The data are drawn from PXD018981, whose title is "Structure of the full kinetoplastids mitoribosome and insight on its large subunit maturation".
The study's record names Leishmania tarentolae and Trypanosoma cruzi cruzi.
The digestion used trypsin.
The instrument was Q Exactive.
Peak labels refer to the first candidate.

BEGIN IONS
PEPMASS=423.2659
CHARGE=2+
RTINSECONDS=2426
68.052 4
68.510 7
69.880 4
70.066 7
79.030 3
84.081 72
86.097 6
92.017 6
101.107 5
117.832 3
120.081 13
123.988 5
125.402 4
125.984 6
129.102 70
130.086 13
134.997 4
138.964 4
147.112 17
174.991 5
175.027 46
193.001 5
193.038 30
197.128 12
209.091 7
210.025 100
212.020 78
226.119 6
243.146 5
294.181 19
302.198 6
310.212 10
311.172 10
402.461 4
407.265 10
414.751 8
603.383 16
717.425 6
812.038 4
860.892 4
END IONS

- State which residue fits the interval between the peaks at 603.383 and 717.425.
  Here the gap is 114.042, a match for asparagine (N) with its residue mass of 114.043.

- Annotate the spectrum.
  y_1+	147.112
y_2+	294.181
y_3+	407.265
y_5+	603.383
y_5++	302.198
y_6+	717.425
b_2+	243.146
y_1-H2O+	129.102
y_1-NH3+	130.086
b_2-NH3+	226.119
a_1+	101.107
precursor-NH3++	414.751
int PVI	310.212
int NPV	311.172
imm. P	70.066
imm. K-NH3	84.081
imm. L/I	86.097
imm. F	120.081

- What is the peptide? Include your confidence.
  KNPVIFK (prob. 0.99)

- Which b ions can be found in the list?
  b2.

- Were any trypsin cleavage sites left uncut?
  Missed cleavages: 1; C-terminal to K1.